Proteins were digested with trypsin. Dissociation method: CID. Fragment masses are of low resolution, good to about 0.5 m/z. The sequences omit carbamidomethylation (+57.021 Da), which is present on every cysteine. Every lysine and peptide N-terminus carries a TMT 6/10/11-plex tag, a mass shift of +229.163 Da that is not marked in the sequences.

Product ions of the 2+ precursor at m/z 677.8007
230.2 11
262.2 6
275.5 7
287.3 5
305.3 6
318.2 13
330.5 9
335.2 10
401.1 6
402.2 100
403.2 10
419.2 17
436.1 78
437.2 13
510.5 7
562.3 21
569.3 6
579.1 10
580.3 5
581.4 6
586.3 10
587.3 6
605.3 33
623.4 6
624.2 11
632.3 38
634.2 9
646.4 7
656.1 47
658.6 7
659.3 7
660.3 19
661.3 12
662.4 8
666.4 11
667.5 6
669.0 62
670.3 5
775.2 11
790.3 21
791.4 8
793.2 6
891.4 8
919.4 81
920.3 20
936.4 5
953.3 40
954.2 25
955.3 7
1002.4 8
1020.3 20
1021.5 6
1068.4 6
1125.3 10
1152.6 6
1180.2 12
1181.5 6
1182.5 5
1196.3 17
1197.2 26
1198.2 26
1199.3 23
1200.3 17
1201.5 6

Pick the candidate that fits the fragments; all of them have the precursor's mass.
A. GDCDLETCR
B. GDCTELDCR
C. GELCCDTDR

Option A, GDCDLETCR. The b and y ion matches total 12 for A, 9 for B and 4 for C.

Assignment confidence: 99%
Labelled peaks: 287.3 b1, 335.2 y2, 402.2 b2, 403.2 b2 iso1, 419.2 y3-17, 436.1 y3, 437.2 y3 iso1, 562.3 b3, 659.3 b4-18, 660.3 y5-18, 669.0 parent-18(2+), 775.2 y6-18, 790.3 b5, 791.4 b5 iso1, 793.2 y6, 919.4 b6, 920.3 b6 iso1, 936.4 y7-17, 953.3 y7, 954.2 y7 iso1, 1002.4 b7-18, 1020.3 b7, 1021.5 b7 iso1, 1068.4 y8, 1180.2 b8